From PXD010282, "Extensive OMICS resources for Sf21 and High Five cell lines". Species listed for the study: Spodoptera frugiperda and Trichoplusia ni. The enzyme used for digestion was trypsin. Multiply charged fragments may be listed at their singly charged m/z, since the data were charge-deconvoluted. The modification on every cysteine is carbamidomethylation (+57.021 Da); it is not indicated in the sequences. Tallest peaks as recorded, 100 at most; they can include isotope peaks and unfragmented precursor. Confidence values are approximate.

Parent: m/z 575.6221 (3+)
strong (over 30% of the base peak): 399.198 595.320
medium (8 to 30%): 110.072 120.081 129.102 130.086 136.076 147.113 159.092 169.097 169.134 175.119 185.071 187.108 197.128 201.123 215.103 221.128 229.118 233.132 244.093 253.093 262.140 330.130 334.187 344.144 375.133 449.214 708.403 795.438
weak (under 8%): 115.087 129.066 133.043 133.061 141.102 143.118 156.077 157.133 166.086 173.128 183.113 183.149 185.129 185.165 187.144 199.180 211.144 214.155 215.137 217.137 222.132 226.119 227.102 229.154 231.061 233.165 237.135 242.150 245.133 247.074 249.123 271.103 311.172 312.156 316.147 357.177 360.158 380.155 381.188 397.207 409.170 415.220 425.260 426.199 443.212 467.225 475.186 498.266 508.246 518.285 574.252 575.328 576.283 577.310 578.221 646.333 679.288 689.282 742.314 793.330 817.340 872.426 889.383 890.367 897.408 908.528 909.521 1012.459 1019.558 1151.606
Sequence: VDDLMDQLSIPVHDK
Assignment confidence: very high, 99%
Molecular formula: C74H121N19O26S
Monoisotopic mass: 1723.8451 Da
Bond coverage: 13 of 14
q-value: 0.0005
Species: Spodoptera frugiperda
Measured neutral mass: 1723.844 Da
Order not fixed by the main ion series: V1-D2
Peak identities: 110.072 imm. H, 129.102 y1-H2O, 130.086 y1-NH3, 147.113 y1, 169.134 internal-PV-CO, 173.128 internal-LS-CO, 183.113 internal-LS-H2O, 183.149 internal-IP-CO, 187.108 a2, 197.128 internal-PV, 201.123 internal-LS, 211.144 internal-IP, 214.155 internal-QL-CO, 215.103 b2, 217.137 internal-LM-CO, 229.118 internal-DL, 231.061 internal-DD, 237.135 internal-VH, 242.150 internal-QL, 244.093 internal-DQ, 245.133 internal-LM, 247.074 internal-MD, 253.093 internal-HD, 262.140 y2, 330.130 b3, 334.187 internal-PVH, 344.144 internal-DDL, 357.177 internal-DQL, 360.158 internal-DLM, 375.133 internal-MDQ, 381.188 y3-H2O, 399.198 y3, 415.220 a4, 443.212 b4, 449.214 internal-PVHD, 475.186 internal-DDLM, 498.266 y4, 577.310 y5-H2O, 595.320 y5, 689.282 b6, 708.403 y6, 795.438 y7, 817.340 b7, 908.528 y8, 1019.558 y9-NH3, 1151.606 y10